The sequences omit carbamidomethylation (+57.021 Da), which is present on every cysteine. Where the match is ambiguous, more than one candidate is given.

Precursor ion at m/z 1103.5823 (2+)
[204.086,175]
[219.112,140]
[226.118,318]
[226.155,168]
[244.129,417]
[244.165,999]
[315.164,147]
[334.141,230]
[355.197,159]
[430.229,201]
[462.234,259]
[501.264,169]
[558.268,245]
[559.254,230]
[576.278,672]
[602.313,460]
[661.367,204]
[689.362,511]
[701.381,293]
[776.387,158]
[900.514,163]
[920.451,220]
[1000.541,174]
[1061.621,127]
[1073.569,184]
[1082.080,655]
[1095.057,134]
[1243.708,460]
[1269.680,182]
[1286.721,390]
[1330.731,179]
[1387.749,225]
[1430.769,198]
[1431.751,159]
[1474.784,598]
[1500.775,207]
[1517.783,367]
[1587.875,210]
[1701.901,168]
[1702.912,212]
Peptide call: FADKNISGSPFVAK[Carbamyl]VTAGEPK, likely, 70%; else anything else, long shot, 30%
Identified fragments: b(2) (219.11); y(2)-H2O (226.16); internal DK (244.13); y(2) (244.17); internal ADK (315.16); b(3) (334.14); y(3)-H2O (355.20); y(4) (430.23); b(4) (462.23); y(5) (501.26); b(5)-H2O (558.27); b(5)-NH3 (559.25); b(5) (576.28); y(6) (602.31); a(6) (661.37); b(6) (689.36); y(7) (701.38); b(7) (776.39); b(9) (920.45); p-NH3 2+ (1095.06); y(12)-NH3 (1269.68); y(12) (1286.72); y(14) (1430.77); y(15)-NH3 (1500.78); y(15) (1517.78)

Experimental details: Taxonomy: Dreissena polymorpha. The digest was prepared with trypsin. Measurements were performed with Q Exactive as the instrument.